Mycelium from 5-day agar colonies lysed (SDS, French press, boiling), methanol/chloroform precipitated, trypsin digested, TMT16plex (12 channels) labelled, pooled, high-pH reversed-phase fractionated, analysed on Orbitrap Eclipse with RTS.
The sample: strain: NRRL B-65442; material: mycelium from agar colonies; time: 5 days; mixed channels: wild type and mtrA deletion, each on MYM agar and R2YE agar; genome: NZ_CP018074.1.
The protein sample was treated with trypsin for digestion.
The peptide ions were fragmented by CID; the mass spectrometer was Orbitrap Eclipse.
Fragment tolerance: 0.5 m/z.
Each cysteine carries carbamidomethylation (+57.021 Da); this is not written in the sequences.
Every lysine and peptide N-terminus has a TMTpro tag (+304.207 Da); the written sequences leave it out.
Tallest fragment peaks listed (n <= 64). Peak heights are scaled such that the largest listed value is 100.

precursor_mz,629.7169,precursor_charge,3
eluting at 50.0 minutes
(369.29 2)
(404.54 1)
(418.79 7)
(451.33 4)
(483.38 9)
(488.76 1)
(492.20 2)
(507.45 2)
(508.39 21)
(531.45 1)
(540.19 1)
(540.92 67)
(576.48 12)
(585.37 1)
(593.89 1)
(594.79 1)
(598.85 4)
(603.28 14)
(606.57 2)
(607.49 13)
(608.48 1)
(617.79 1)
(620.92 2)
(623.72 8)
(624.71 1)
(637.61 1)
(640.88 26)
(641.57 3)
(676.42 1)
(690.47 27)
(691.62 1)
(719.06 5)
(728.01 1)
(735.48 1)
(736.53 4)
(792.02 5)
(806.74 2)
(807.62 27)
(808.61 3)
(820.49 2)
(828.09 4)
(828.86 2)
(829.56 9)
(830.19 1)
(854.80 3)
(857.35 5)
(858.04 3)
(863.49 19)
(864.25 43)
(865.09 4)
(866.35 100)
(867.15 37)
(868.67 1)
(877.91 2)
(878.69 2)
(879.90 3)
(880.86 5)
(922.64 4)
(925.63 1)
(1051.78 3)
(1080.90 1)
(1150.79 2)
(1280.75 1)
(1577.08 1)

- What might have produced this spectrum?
  KVEDAEVGK
How sure: 99%

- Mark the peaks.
  y1 +K at 451.33, y2 +G at 508.39, y3 +V at 607.49, y4 +E at 736.53, y5 +A at 807.62, y6 +D at 922.64, y7 +E at 1051.78, y8 +V at 1150.79, b2^2+ +KV at 418.79, b3^2+ +E at 483.38, b4^2+ +D at 540.92, b6^2+ +AE at 640.88, b7^2+ +V at 690.47, b8^2+ +G at 719.06, precursor-H2O^3+ at 623.72, y3 isotope at 608.48